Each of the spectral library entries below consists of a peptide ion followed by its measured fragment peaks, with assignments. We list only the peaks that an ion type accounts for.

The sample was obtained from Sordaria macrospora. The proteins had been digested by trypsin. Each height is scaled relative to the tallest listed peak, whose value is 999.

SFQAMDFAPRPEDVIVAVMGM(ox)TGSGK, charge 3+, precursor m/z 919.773
207.11 (919) "a2+"
235.11 (336) "b2+"
276.13 (181) "int. FQ"
348.19 (193) "y4+"
363.17 (534) "b3+"
434.20 (547) "b4+"
449.23 (246) "y5+"
589.29 (372) "y7-CH4SO+"
653.29 (939) "y7+"
694.35 (216) "int. PRPEDV"
720.33 (556) "y8-CH4SO+"
784.33 (999) "y8+"
883.40 (802) "y9+"
890.44 (640) "y10-CH4SO+"
954.43 (815) "y10+"
965.99 (238) "y19++"
1053.51 (338) "y11+"
1166.59 (425) "y12+"
1591.72 (373) "b14+"
1859.94 (705) "y18+"
1866.96 (280) "y19-CH4SO+"
2078.03 (638) "y20+"
2193.06 (595) "y21+"
Posterior probability: 0.98